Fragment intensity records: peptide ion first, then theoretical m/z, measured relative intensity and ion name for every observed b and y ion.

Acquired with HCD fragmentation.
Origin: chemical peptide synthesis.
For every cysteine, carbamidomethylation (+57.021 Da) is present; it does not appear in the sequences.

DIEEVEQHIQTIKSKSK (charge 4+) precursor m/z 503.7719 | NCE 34
147.113 <709> <y_1>
229.118 <977> <b_2>
234.145 <352> <y_2>
289.187 <69> <y_5++>
345.729 <34> <y_6++>
358.161 <156> <b_3>
362.240 <100> <y_3>
396.253 <94> <y_7++>
433.258 <71> <y_11+++>
449.272 <474> <y_4>
460.282 <130> <y_8++>
476.272 <163> <y_12+++>
487.203 <50> <b_4>
509.295 <435> <y_13+++>
516.824 <225> <y_9++>
552.309 <183> <y_14+++>
577.367 <465> <y_5>
585.354 <999> <y_10++>
595.323 <156> <y_15+++>
649.383 <335> <y_11++>
713.904 <812> <y_12++>
718.357 <46> <b_12++>
763.438 <726> <y_13++>
791.499 <243> <y_7>
827.960 <77> <y_14++>
919.557 <217> <y_8>
1032.641 <134> <y_9>
1169.700 <41> <y_10>

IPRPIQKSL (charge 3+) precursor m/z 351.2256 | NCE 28
132.102 <67> <y_1>
211.144 <18> <b_2>
219.134 <217> <y_2>
232.653 <6> <b_4++>
343.216 <16> <y_6++>
347.229 <102> <y_3>
353.224 <7> <b_6++>
367.245 <11> <b_3>
421.266 <33> <y_7++>
460.787 <102> <b_8++>
464.298 <197> <b_4>
469.793 <999> <y_8++>
475.287 <31> <y_4>
685.424 <79> <y_6>
705.441 <13> <b_6>
841.525 <8> <y_7>

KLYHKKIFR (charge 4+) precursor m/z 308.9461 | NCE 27
175.119 <390> <y_1>
322.187 <904> <y_2>
346.234 <252> <y_5++>
368.894 <522> <y_8+++>
414.764 <968> <y_6++>
435.271 <521> <y_3>
496.295 <999> <y_7++>
563.366 <559> <y_4>
691.461 <407> <y_5>

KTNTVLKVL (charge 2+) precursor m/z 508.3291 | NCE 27
132.102 <42> <y_1>
230.150 <36> <b_2>
231.170 <312> <y_2>
272.658 <3> <b_5++>
344.193 <13> <b_3>
359.265 <87> <y_3>
393.248 <69> <b_7++>
442.782 <999> <b_8++>
444.282 <2> <y_8++>
445.241 <17> <b_4>
472.349 <62> <y_4>
544.309 <106> <b_5>
571.418 <19> <y_5>
657.393 <283> <b_6>
672.465 <20> <y_6>
785.488 <306> <b_7>
786.508 <152> <y_7>
884.556 <25> <b_8>
887.556 <105> <y_8>

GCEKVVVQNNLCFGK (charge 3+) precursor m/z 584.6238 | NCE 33
147.113 <112> <y_1>
204.134 <245> <y_2>
218.059 <173> <b_2>
337.171 <46> <b_6++>
347.102 <111> <b_3>
351.203 <317> <y_3>
386.705 <32> <b_7++>
450.734 <18> <b_8++>
475.197 <129> <b_4>
490.735 <16> <y_8++>
507.755 <32> <b_9++>
511.233 <566> <y_4>
564.777 <27> <b_10++>
574.265 <528> <b_5>
621.319 <22> <b_11++>
624.317 <313> <y_5>
673.334 <999> <b_6>
738.360 <261> <y_6>
767.906 <58> <y_13++>
772.402 <379> <b_7>
852.403 <398> <y_7>
900.461 <66> <b_8>
980.462 <112> <y_8>
1014.504 <19> <b_9>
1079.530 <36> <y_9>
1178.599 <27> <y_10>

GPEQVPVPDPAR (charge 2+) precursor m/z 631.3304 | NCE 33
155.081 <70> <b_2>
175.119 <34> <y_1>
284.124 <136> <b_3>
343.209 <451> <y_3>
376.208 <2> <y_7++>
412.183 <125> <b_4>
425.743 <1> <y_8++>
458.236 <2> <y_4>
511.251 <76> <b_5>
555.289 <88> <y_5>
608.304 <7> <b_6>
654.357 <17> <y_6>
707.372 <10> <b_7>
751.410 <999> <y_7>
850.478 <94> <y_8>
919.452 <1> <b_9>
978.537 <36> <y_9>
1107.579 <20> <y_10>

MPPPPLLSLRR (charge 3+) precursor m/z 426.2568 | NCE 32
175.119 <179> <y_1>
229.101 <43> <b_2>
322.714 <7> <y_5++>
326.153 <29> <b_3>
331.220 <4> <y_2>
379.256 <19> <y_6++>
427.782 <363> <y_7++>
444.304 <10> <y_3>
476.309 <994> <y_8++>
524.835 <999> <y_9++>
531.336 <27> <y_4>
573.361 <170> <y_10++>
644.420 <24> <y_5>
757.504 <16> <y_6>
854.557 <118> <y_7>
951.610 <66> <y_8>
1048.663 <5> <y_9>

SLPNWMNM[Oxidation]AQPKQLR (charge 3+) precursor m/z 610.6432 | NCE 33
175.119 <173> <y_1>
201.123 <183> <b_2>
288.203 <96> <y_2>
321.208 <46> <y_5++>
416.262 <129> <y_3>
494.274 <44> <y_8++>
544.357 <35> <y_4>
551.295 <423> <y_9++>
616.816 <383> <y_10++>
641.409 <999> <y_5>
709.855 <441> <y_11++>
766.877 <400> <y_12++>
769.468 <205> <y_6>
815.403 <287> <y_13++>
840.505 <219> <y_7>
1101.583 <153> <y_9>
1232.624 <40> <y_10>

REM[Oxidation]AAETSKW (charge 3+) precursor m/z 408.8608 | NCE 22
205.097 <66> <y_1>
217.097 <194> <b_3++>
252.615 <201> <b_4++>
261.140 <61> <y_4++>
286.151 <25> <b_2>
288.134 <160> <b_5++>
333.192 <96> <y_2>
420.224 <132> <y_3>
433.186 <361> <b_3>
504.223 <999> <b_4>
521.272 <395> <y_4>
575.261 <265> <b_5>
650.314 <529> <y_5>
704.303 <110> <b_6>
721.352 <64> <y_6>

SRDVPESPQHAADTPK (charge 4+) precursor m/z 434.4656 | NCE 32
147.113 <83> <y_1>
180.087 <36> <b_3++>
229.622 <6> <b_4++>
244.140 <50> <b_2>
244.166 <332> <y_2>
278.148 <95> <b_5++>
322.166 <28> <y_9+++>
342.669 <18> <b_6++>
345.213 <160> <y_3>
359.167 <906> <b_3>
370.190 <90> <y_7++>
386.185 <11> <b_7++>
426.542 <93> <y_12+++>
434.220 <67> <y_8++>
458.236 <999> <b_4>
460.240 <45> <y_4>
482.746 <262> <y_9++>
526.262 <231> <y_10++>
531.277 <128> <y_5>
555.289 <8> <b_5>
590.783 <43> <y_11++>
602.314 <206> <y_6>
639.310 <49> <y_12++>
684.331 <158> <b_6>
739.373 <221> <y_7>
746.345 <9> <b_14++>
746.357 <9> <y_14++>
771.363 <13> <b_7>
867.432 <34> <y_8>
868.416 <11> <b_8>
964.485 <50> <y_9>
1051.517 <18> <y_10>

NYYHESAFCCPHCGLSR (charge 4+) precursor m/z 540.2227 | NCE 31
175.119 <373> <y_1>
278.114 <114> <b_2>
365.177 <339> <y_6++>
413.703 <482> <y_7++>
432.257 <268> <y_4>
493.718 <362> <y_8++>
573.238 <341> <y_14+++>
573.734 <999> <y_9++>
592.287 <501> <y_5>
627.592 <284> <y_15+++>
647.268 <412> <y_10++>
681.947 <125> <y_16+++>
682.786 <267> <y_11++>
726.302 <160> <y_12++>
729.346 <126> <y_6>
790.824 <260> <y_13++>
826.399 <861> <y_7>